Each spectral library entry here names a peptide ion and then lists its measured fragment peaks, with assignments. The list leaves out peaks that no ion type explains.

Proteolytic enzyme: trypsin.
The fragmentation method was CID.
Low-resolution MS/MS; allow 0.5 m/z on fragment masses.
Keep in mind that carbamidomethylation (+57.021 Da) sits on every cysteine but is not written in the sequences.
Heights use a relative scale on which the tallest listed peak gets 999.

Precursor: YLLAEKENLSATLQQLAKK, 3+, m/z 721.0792
249.12 221 a2
277.15 131 b2
590.41 96 b5
629.21 695 y17 3+
667.11 274 y18 3+ or b12 2+
786.69 243 y14 2+
828.44 92 y7
851.11 291 y15 2+
886.74 789 y16 2+
929.52 79 y8
943.21 999 y17 2+
1000.55 105 y9
Reliability: very strong